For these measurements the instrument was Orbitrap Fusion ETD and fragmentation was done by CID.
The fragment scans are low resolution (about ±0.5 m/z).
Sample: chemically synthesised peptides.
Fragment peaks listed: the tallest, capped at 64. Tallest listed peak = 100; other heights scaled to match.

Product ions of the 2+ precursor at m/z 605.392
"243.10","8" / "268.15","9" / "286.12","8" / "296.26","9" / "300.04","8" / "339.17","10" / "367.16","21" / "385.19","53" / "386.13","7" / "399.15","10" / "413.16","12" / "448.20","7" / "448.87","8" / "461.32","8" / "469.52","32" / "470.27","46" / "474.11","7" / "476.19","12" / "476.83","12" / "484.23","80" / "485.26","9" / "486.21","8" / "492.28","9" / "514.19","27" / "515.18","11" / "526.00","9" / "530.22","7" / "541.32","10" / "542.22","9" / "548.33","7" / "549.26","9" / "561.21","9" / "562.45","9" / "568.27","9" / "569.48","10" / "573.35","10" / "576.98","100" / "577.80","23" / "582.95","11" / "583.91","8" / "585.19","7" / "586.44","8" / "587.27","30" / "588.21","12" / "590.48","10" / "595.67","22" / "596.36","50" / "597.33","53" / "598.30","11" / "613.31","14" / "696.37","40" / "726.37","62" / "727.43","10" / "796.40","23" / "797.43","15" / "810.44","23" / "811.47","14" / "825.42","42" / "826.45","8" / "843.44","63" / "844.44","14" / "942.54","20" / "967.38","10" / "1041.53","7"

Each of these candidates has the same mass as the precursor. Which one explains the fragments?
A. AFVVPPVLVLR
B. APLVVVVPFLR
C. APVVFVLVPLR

C = APVVFVLVPLR. b and y ion matches: 4 for A, 2 for B and 14 for C.

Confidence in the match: near certain
What each peak is:
268.15 b3
339.17 a4
367.16 b4
385.19 y3
386.13 y3 iso1
484.23 y4
485.26 y4 iso1
514.19 b5
515.18 b5 iso1
596.36 prec-H2O²⁺
597.33 y5
598.30 y5 iso1
613.31 b6
696.37 y6
726.37 b7
727.43 b7 iso1
825.42 b8
843.44 y7
844.44 y7 iso1
942.54 y8
1041.53 y9